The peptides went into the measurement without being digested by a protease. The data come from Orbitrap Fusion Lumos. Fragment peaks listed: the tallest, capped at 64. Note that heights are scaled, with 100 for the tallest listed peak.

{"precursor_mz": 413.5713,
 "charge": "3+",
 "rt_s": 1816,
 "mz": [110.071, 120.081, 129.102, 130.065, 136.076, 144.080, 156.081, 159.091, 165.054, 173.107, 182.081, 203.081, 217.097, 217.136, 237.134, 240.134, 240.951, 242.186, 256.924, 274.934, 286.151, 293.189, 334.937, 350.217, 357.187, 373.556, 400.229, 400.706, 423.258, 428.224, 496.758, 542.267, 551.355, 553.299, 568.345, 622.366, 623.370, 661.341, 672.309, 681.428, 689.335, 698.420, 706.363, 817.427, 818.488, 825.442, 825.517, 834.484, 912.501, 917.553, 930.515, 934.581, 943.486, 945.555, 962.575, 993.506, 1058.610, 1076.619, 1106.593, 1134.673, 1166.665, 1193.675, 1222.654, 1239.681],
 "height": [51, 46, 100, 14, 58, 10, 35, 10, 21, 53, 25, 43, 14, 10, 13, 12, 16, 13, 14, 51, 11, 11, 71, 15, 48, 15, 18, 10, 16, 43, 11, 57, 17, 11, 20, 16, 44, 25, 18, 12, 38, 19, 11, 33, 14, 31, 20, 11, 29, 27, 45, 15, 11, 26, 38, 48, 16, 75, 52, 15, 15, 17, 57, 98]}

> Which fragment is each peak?
b2: 286.151
b3: 357.187
b4: 428.224
b5: 542.267
b6: 689.335
b7: 817.427
b8: 930.515
b9: 1058.610
b6-NH3: 672.309
b7-NH3 2+: 400.706
b8-H2O: 912.501
a4: 400.229
a6: 661.341
Imm-F: 120.081
Imm-Y: 136.076

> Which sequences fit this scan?
REAANFKLKY-[-0.9840], almost certain, 99%

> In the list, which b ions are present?
b2, b3, b4, b5, b6, b7, b8 and b9.